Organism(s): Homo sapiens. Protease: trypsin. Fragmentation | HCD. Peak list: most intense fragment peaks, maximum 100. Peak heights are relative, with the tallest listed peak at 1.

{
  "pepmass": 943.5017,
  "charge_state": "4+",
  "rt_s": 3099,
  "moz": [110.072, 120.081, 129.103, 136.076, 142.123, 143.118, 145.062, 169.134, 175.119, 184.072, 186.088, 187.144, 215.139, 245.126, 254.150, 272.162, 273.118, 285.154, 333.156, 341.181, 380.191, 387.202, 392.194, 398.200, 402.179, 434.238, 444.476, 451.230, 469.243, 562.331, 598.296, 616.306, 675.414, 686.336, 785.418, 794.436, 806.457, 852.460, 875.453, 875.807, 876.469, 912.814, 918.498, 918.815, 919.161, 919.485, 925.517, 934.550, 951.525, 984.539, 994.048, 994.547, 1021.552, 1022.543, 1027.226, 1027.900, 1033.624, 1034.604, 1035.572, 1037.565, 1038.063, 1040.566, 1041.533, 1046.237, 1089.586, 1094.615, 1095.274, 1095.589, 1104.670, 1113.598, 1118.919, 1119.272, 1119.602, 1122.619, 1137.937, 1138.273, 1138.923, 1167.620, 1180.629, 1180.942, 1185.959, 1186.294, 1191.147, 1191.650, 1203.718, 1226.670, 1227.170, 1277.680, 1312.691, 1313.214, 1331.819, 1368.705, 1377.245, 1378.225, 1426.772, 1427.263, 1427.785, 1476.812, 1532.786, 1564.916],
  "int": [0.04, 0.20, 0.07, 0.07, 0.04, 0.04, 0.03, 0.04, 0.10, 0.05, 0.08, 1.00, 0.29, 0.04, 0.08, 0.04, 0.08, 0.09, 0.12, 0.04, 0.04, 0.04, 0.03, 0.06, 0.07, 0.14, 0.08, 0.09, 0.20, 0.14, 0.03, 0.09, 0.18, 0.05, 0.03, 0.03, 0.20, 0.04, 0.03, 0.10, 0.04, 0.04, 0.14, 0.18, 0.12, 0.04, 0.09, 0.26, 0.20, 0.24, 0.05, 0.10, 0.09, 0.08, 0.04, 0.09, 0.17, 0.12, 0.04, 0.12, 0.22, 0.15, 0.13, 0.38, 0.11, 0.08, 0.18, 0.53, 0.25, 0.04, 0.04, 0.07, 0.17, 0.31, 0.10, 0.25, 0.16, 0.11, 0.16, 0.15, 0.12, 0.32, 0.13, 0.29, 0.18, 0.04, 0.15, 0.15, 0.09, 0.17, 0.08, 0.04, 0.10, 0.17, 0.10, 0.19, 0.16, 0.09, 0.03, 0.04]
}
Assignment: TLGSGAFGQVVEATAHGLSHSQATMKVAVKMLKSTAR as its M+1 isotope 0.90
Elemental formula: C162H273N49O50S2
Backbone bonds with an ion: 26 of 36
Source protein: Platelet-derived growth factor receptor beta (PDGFRB, P09619)
Organism: Homo sapiens
Residues the ladder does not order: T1-L2, A6-F7, A13-T14, G17-L18, S21-M25, S34-A36
Peak identities:
110.072	imm. H
120.081	imm. F
145.062	int(GS)
175.119	y1
186.088	int(GQ)
187.144	a2
215.139	b2
254.150	b3-H2O
272.162	b3
273.118	int(GSGA)
285.154	int(GQV)
333.156	int(FGQ)
341.181	b4-H2O
398.200	b5-H2O
434.238	y4
469.243	b6-H2O
562.331	y5
616.306	b7-H2O
675.414	y6
794.436	y22(3+)
806.457	y7
918.498	y26(3+)
925.517	y17(2+)
934.550	y8
951.525	y27(3+)
984.539	y28(3+)
994.048	y18(2+)
994.547	y18(2+) M+1
1027.226	y29(3+)
1033.624	y9
1037.565	y19(2+)
1038.063	y19(2+) M+1
1046.237	y30(3+)
1104.670	y10
1113.598	y21-H2O(2+)
1118.919	y32(3+)
1122.619	y21(2+)
1137.937	y33(3+)
1138.273	y33(3+) M+1
1185.959	y35(3+)
1186.294	y35(3+) M+1
1191.147	y22(2+)
1191.650	y22(2+) M+1
1203.718	y11
1226.670	y23(2+)
1227.170	y23(2+) M+1
1312.691	y25(2+)
1331.819	y12
1368.705	y26-NH3(2+)
1377.245	y26(2+)
1426.772	y27(2+)
1427.263	y27(2+) M+1